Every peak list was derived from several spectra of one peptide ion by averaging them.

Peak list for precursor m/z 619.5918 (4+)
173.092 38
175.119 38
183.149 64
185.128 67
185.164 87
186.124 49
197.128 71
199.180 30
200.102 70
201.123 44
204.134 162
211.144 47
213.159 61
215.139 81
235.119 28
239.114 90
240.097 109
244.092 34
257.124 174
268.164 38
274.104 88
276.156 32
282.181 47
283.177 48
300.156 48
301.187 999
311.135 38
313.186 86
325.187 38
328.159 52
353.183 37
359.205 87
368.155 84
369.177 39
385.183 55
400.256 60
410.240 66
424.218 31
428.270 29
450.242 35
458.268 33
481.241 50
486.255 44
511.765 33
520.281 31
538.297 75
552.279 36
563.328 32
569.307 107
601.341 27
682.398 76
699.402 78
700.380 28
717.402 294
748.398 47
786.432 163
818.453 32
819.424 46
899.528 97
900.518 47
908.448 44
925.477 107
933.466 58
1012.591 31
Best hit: AIQQQIEN(deam)PLAQQILSGELVPGK [0.85] / AIQQQIENPLAQ(deam)QILSGELVPGK [0.05] / AIQQQIENPLAQQ(deam)ILSGELVPGK [0.05]
Modified residues: deamidation on N8; Molecular formula: C109H183N29O36; Monoisotopic mass: 2474.3381 Da; Intensity explained: 65%; Bonds covered: 11 of 22; Species: Escherichia coli; Stretches of unproven order: A1-I2, E7-Q13, G17-L19, G22-K23
Fragment ions (first sequence): y3 = 301.187, int QQ = 257.124, y8 = 786.432, y2 = 204.134, b5 = 569.307, y9 = 899.528, int SGE = 274.104, int LV-CO = 185.164, b3 = 313.186, y7 = 699.402, b6 = 682.398, int PLAQQ = 538.297, int VP = 197.128, int AQ = 200.102, b2 = 185.128, int PLAQ = 410.240, int PL-CO = 183.149, int LV = 213.159, y4 = 400.256, int QQQ = 385.183, int AQQ = 328.159, y2-H2O = 186.124, int GEL = 300.156, y3-H2O = 283.177, int PL = 211.144, y9+i = 900.518, int PLA = 282.181, b8-H2O = 908.448, int LS = 201.123, b5-NH3 = 552.279, y10 = 1012.591, b4-NH3 = 424.218

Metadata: Sample: Escherichia coli. The spectra were recorded with HCD fragmentation.